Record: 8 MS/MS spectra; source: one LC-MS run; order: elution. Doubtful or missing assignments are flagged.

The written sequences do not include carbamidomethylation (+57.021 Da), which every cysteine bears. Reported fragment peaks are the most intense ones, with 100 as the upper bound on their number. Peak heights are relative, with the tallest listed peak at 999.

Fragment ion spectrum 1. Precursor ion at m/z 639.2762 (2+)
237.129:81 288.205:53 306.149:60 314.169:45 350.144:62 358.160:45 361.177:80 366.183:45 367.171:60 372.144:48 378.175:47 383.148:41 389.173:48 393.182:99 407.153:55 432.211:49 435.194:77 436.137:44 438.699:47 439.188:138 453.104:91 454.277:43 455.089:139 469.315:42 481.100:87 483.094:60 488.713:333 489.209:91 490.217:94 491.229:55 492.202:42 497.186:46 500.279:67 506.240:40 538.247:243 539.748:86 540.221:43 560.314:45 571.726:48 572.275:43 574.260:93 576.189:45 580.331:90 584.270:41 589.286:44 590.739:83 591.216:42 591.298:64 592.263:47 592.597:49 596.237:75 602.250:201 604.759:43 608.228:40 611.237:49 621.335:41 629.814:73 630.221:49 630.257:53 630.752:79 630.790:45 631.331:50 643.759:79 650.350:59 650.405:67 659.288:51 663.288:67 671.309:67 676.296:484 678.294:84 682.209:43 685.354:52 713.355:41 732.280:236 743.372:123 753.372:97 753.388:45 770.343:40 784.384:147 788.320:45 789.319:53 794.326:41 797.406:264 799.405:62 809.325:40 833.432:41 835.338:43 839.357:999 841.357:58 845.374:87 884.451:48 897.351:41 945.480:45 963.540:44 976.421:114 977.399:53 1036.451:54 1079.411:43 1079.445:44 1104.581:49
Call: SDVHYWEEGR
Probability correct: 99%
Theoretical neutral mass: 1276.5473 Da; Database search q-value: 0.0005; Neutral mass: 1276.538 Da
Identified fragments: 361.177 is y3 | 439.188 is b4 | 488.713 is y7 2+ | 490.217 is y4 | 538.247 is y8 2+ | 602.250 is b5 | 608.228 is YWEE internal | 630.257 is p-H2O 2+ | 630.752 is p-NH3 2+ | 676.296 is y5 | 788.320 is b6 | 839.357 is y6 | 976.421 is y7

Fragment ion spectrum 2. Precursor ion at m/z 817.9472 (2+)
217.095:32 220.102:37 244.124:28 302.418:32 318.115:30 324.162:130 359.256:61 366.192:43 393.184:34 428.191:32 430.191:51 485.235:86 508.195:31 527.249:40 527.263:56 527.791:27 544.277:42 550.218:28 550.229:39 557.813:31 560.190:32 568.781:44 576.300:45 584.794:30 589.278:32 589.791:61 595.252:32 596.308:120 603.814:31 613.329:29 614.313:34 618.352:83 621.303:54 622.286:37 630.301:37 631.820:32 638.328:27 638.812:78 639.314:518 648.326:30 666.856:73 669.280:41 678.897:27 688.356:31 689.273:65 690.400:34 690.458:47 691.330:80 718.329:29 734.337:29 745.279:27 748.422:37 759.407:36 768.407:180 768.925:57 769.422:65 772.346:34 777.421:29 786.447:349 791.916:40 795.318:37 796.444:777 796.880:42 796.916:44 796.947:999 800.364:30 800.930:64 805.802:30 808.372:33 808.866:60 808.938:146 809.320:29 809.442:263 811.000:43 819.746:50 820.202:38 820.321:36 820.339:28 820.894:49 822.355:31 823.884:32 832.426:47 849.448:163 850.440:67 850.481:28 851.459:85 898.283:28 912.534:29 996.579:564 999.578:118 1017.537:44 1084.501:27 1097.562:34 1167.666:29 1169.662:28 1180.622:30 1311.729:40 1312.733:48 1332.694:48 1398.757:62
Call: VHSSGK[Carbamyl]PIPACVVLK
Probability correct: 90%
Theoretical neutral mass: 1633.8974 Da; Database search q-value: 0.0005; Neutral mass: 1633.880 Da
Identified fragments: 324.162 is b3 | 359.256 is y3 | 393.184 is b4-H2O | 428.191 is PACV internal | 618.352 is y5 | 621.303 is b6-H2O | 622.286 is b6-NH3 | 630.301 is b12-NH3 2+ | 638.328 is PIPACV internal | 638.812 is b12 2+ | 639.314 is b6 | 688.356 is b13 2+ | 759.407 is y14-H2O 2+ | 768.407 is y14 2+ | 769.422 is y7-NH3 | 786.447 is y7 | 808.938 is p-H2O 2+ | 809.442 is p-NH3 2+ | 832.426 is b8-NH3 | 849.448 is b8 | 996.579 is y9 | 1017.537 is b10 | 1167.666 is y10 | 1311.729 is y12 | 1312.733 is y12 13C | 1398.757 is y13

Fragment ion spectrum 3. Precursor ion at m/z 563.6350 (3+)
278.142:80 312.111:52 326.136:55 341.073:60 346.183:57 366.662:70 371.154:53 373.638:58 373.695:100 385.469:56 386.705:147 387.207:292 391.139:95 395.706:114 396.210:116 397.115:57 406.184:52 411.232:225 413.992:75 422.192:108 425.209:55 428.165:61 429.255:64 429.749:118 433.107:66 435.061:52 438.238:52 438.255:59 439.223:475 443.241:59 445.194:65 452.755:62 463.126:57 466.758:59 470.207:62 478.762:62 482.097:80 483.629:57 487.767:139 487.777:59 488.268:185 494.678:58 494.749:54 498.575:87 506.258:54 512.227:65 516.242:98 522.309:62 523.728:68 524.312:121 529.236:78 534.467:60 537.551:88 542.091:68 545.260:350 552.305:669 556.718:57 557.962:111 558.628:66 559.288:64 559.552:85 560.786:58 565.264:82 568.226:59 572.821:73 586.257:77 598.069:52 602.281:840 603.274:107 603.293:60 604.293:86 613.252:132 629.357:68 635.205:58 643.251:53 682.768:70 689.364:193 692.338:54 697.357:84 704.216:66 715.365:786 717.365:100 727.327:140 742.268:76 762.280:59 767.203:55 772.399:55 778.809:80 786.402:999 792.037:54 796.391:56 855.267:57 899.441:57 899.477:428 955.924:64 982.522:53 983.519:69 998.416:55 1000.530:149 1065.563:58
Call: QS[Dehydrated]GAIIHTIALGPSADR
Probability correct: 75%
Lower-ranked matches: QSGAIIHT[Dehydrated]IALGPSADR (5%); anything else (20%)
Neutral mass: 1687.883 Da
Identified fragments, assuming the first: 371.154 is PSAD internal | 386.705 is b8-H2O 2+ | 395.706 is b8 2+ | 396.210 is b8 2+ 13C | 411.232 is a5 | 439.223 is b5 | 443.241 is b9-H2O 2+ | 478.762 is b10-H2O 2+ | 487.767 is b10 2+ | 524.312 is a6 | 545.260 is y5 | 552.305 is b6 | 557.962 is p-NH3 3+ | 560.786 is y11-NH3 2+ | 572.821 is b12 2+ | 602.281 is y6 | 689.364 is b7 | 697.357 is y7-H2O | 715.365 is y7 | 772.399 is b8-H2O | 786.402 is y8 | 899.477 is y9 | 982.522 is y10-H2O | 1000.530 is y10

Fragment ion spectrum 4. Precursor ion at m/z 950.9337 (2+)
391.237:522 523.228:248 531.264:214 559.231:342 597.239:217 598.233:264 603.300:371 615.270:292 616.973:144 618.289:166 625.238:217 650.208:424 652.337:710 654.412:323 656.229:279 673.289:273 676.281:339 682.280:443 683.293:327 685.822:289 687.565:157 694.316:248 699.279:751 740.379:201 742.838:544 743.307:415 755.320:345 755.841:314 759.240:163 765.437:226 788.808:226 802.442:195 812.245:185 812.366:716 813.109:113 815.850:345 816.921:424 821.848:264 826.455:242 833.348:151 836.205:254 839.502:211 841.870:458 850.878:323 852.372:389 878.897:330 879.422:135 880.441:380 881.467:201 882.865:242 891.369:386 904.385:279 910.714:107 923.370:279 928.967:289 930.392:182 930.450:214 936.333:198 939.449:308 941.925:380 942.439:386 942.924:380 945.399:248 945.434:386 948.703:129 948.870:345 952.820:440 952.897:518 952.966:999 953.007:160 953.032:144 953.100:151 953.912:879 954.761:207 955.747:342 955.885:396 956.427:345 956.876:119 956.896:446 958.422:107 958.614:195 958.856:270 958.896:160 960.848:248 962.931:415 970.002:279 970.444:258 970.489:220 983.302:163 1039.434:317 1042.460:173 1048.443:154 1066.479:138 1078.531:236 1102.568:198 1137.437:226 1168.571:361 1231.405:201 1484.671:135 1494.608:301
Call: LSSEGGSHEHDINFLMK
Probability correct: 98%
Theoretical neutral mass: 1899.8785 Da; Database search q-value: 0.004; Neutral mass: 1899.853 Da
Identified fragments: 391.237 is y3 | 652.337 is y5 | 673.289 is b13-H2O 2+ | 682.280 is b13 2+ | 685.822 is y11 2+ | 742.838 is y13 2+ | 755.320 is b8 | 755.841 is b14 2+ | 765.437 is y6 | 812.366 is b15 2+ | 841.870 is y15-H2O 2+ | 850.878 is y15 2+ | 880.441 is y7 | 941.925 is p-H2O 2+ | 942.439 is p-NH3 2+ | 1484.671 is y13

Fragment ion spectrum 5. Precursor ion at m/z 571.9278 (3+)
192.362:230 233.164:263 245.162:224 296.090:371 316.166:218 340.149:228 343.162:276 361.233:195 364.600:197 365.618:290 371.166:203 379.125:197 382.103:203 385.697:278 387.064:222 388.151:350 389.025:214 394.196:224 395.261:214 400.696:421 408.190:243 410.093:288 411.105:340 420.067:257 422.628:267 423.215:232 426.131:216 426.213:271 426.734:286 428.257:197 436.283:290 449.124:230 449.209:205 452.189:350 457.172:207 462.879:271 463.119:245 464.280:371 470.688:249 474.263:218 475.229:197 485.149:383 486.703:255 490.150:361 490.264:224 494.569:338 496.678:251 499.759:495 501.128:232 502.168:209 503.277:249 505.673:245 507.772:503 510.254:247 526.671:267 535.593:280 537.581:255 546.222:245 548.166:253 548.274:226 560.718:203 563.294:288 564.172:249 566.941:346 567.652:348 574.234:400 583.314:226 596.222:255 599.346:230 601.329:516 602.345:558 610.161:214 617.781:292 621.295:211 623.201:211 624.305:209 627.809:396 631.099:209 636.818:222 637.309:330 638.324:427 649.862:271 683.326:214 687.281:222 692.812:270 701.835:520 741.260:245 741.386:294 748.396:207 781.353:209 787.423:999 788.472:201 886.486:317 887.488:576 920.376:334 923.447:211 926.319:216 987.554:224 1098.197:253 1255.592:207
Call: ESNEEE[Dehydrated]QVWHFLGK
Probability correct: 25%
Lower-ranked matches: ESNEE[Dehydrated]EQVWHFLGK (5%); anything else (70%)
Neutral mass: 1712.762 Da
Identified fragments, assuming the first: 385.697 is y6-NH3 2+ | 464.280 is y4 | 507.772 is y8 2+ | 563.294 is y9 2+ | 601.329 is y5 | 627.809 is y10 2+ | 683.326 is y11-H2O 2+ | 787.423 is y6 | 886.486 is y7

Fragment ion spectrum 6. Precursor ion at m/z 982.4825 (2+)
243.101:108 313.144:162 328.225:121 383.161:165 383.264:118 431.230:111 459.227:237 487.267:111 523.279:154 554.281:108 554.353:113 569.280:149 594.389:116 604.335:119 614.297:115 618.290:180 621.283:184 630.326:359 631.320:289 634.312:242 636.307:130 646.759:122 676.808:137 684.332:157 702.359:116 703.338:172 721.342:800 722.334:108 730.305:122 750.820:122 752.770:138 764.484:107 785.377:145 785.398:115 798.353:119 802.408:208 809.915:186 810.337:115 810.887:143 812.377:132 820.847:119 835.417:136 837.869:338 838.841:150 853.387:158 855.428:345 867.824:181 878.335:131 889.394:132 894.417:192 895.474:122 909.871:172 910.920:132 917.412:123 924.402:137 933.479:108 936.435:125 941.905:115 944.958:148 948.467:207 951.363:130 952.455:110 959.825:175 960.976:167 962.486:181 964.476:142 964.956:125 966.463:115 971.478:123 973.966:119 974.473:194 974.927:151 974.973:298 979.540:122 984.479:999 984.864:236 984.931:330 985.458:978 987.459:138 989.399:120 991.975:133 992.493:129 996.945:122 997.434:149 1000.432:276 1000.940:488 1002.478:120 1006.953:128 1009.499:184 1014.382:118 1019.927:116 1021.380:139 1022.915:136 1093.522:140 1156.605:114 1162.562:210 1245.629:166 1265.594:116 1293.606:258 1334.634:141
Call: MDVLK[Carbamyl]ATAEQISSQTGNK
Probability correct: 40%
Lower-ranked matches: anything else (60%)
Neutral mass: 1962.950 Da
Identified fragments: 431.230 is a4 | 459.227 is b4 | 630.326 is b5 | 634.312 is y6 | 684.332 is b6-NH3 | 703.338 is y7-H2O | 721.342 is y7 | 785.377 is b7-NH3 | 802.408 is b7 | 809.915 is y15 2+ | 855.428 is b8-H2O | 962.486 is y9 | 973.966 is p-NH3 2+ | 974.473 is p-NH3 2+ 13C | 974.973 is p-NH3 2+ 13C2 | 984.479 is b9-H2O | 985.458 is b9-NH3 | 1002.478 is b9 | 1162.562 is y11 | 1334.634 is y13

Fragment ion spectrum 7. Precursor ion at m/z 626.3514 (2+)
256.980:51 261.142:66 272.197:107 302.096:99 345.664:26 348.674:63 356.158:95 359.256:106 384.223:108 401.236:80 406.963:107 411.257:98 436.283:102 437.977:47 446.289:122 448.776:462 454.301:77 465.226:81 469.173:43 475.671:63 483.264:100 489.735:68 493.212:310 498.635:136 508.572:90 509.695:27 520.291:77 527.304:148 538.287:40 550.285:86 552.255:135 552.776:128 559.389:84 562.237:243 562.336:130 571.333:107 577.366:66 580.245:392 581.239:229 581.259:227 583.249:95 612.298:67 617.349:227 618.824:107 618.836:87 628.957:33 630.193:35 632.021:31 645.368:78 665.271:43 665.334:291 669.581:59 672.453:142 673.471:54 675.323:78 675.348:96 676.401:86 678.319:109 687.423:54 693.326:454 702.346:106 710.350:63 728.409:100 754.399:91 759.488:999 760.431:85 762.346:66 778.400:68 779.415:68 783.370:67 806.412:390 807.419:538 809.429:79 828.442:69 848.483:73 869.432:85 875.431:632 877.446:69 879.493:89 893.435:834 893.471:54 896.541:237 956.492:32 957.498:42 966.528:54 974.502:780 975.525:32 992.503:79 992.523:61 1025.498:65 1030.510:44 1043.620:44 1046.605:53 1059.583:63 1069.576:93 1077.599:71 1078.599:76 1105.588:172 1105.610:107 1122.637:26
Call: [Glu->pyro-Glu]-EPFHSILSVLK
Probability correct: 75%
Lower-ranked matches: anything else (25%)
Neutral mass: 1250.688 Da
Identified fragments: 356.158 is b3 | 359.256 is y3 | 401.236 is SILS internal | 446.289 is y4 | 448.776 is y8 2+ | 493.212 is b4 | 559.389 is y5 | 562.237 is b5-H2O | 562.336 is y10-NH3 2+ | 580.245 is b5 | 617.349 is p-H2O 2+ | 665.334 is a6 | 672.453 is y6 | 675.323 is b6-H2O | 693.326 is b6 | 759.488 is y7 | 806.412 is b7 | 875.431 is b8-H2O | 893.435 is b8 | 896.541 is y8 | 974.502 is b9-H2O | 992.523 is b9 | 1043.620 is y9 | 1077.599 is a10 | 1078.599 is a10 13C | 1105.610 is b10 | 1122.637 is y10-H2O

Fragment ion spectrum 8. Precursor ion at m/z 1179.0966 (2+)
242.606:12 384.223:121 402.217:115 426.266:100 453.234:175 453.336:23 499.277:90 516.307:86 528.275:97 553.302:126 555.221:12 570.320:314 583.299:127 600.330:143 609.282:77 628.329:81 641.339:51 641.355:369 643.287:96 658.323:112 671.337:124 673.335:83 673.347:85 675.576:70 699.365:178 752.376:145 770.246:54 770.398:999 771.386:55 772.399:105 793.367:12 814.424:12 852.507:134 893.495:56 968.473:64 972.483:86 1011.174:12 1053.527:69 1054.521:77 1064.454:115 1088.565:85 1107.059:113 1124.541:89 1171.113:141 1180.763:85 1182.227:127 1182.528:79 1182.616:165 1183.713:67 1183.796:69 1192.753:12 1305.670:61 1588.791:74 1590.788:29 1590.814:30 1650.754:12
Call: VSQIAAAEPWPENATLYQQLK
Probability correct: 55%
Lower-ranked matches: anything else (45%)
Neutral mass: 2356.179 Da
Identified fragments: 384.223 is QIAA internal | 499.277 is b5 | 516.307 is y4 | 570.320 is b6 | 641.355 is b7 | 770.398 is b8 | 893.495 is y7 | 1053.527 is b10 | 1054.521 is b10 13C

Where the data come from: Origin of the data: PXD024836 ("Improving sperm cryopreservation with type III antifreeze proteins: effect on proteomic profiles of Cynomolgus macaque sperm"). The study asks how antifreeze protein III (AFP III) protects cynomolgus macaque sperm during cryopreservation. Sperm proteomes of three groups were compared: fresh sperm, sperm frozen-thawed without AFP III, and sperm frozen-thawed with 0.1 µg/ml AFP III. Recorded for this sample: organism: Macaca fascicularis; material: sperm. Proteins were proteolysed with trypsin. Acquisition instrument: timsTOF Pro.